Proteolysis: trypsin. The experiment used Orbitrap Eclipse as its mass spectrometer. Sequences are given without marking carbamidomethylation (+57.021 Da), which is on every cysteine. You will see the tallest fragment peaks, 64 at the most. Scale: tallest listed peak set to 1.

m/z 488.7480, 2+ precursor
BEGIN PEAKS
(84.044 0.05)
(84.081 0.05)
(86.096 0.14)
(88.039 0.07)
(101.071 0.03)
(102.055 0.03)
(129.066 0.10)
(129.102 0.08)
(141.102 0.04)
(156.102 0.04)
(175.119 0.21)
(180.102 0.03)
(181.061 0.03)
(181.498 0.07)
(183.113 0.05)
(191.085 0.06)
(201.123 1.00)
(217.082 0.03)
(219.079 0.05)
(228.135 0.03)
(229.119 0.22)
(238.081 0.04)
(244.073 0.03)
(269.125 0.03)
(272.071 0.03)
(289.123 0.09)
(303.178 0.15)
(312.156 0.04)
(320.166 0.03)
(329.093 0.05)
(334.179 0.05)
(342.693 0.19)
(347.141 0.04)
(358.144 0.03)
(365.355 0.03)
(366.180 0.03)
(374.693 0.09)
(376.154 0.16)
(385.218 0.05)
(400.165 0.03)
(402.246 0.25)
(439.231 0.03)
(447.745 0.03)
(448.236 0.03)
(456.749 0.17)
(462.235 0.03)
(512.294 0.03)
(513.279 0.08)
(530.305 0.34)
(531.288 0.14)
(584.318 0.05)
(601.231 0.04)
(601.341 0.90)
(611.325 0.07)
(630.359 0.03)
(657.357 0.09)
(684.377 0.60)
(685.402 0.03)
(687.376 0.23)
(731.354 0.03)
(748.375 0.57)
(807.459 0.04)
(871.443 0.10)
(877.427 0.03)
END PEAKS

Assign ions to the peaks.
Q-NH3 immonium at 84.04, L/I immonium at 86.10, a1 at 88.04, Q immonium at 101.07, y1 at 175.12, internal M(ox)A-CO at 191.09, a2 at 201.12, internal M(ox)A at 219.08, internal QV at 228.14, b2 at 229.12, y2 at 303.18, b3-CH4SO at 312.16, y6-CH4SO++ at 342.69, internal M(ox)AQ at 347.14, b3-H2O at 358.14, y6-NH3++ at 366.18, y6++ at 374.69, b3 at 376.15, y3-NH3 at 385.22, y3 at 402.25, precursor-CH4SO++ at 456.75, y4-H2O at 512.29, y4-NH3 at 513.28, y4 at 530.31, y5-NH3 at 584.32, y5 at 601.34, y6-CH4SO at 684.38, y6-NH3 at 731.35, y6 at 748.38

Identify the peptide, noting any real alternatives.
1) DIM(ox)AQVQR (99%)

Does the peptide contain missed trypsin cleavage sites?
Zero missed sites.